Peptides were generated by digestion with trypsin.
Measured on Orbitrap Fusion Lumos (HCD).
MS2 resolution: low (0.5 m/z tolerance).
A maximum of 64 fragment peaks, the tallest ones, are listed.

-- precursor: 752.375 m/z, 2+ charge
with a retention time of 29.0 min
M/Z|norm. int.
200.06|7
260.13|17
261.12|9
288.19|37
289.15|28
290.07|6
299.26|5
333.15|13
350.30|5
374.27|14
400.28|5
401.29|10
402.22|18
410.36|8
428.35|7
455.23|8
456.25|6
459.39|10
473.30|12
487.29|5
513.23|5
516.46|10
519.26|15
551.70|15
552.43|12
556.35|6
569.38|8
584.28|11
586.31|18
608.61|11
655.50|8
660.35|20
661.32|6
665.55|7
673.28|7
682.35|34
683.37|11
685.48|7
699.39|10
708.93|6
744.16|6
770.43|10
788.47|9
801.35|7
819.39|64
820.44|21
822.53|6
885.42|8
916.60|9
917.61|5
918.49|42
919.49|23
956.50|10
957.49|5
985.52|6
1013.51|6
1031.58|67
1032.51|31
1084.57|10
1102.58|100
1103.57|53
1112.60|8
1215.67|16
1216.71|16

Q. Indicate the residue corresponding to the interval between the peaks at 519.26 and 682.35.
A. Observed difference: 163.09. Matching residue: tyrosine (Y). Residue mass: 163.06.

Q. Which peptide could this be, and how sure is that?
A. SSNIALVHYADGEK, very strong

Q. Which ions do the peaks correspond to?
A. 333.15 is y3; 519.26 is y5; 682.35 is y6; 819.39 is y7; 410.36 is y7^2; 918.49 is y8; 1031.58 is y9; 516.46 is y9^2; 1102.58 is y10; 1215.67 is y11; 608.61 is y11^2; 665.55 is y12^2; 708.93 is y13^2; 289.15 is b3; 402.22 is b4; 473.30 is b5; 586.31 is b6; 685.48 is b7; 822.53 is b8; 985.52 is b9; 801.35 is y7-H2O; 401.29 is y7-H2O^2; 1013.51 is y9-H2O; 1084.57 is y10-H2O; 455.23 is b5-H2O; 569.38 is b6-NH3; 374.27 is a4; 683.37 is y6 13C; 820.44 is y7 13C; 919.49 is y8 13C; 1032.51 is y9 13C; 1103.57 is y10 13C